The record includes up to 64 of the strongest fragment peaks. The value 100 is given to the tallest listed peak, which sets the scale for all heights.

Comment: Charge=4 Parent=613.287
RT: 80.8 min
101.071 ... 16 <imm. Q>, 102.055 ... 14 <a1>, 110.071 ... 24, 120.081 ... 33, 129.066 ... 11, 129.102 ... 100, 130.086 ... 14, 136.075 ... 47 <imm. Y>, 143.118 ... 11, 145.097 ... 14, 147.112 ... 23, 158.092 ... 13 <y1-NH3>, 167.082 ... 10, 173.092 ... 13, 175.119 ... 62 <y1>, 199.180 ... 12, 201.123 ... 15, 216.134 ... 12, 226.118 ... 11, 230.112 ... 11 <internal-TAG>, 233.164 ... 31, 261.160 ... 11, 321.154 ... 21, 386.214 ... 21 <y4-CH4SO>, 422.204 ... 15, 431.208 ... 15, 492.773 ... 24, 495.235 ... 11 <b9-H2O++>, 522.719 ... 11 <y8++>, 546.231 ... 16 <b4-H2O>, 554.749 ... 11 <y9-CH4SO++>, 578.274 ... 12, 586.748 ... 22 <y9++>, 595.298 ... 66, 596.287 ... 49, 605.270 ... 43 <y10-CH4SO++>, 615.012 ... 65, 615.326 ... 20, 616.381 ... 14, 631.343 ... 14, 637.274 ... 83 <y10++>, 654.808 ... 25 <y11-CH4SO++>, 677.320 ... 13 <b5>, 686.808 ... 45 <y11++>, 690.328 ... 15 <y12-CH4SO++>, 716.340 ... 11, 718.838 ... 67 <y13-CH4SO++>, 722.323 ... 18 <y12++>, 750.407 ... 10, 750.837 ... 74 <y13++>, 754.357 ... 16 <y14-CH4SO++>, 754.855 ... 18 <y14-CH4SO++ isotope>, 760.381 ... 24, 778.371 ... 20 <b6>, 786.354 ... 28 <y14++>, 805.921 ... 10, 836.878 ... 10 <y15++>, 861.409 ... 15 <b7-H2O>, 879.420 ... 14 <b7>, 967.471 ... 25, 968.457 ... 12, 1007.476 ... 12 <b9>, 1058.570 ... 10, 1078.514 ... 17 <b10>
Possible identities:
#1 EYRDLTTAGAVTQC[Carbamidomethyl]YRDM[Oxidation]GAR (0.99)
Mods: carbamidomethylation on C14 and oxidation on M18
Bond coverage: 10 of 20
From protein: Large ribosomal subunit protein eL20 (RPL18A, Q02543)
Position in protein: 96-116
Species: Homo sapiens
Measured neutral mass: 2449.119 Da

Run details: Derived from Homo sapiens. Digestion was done with trypsin. Method used for fragmentation: HCD.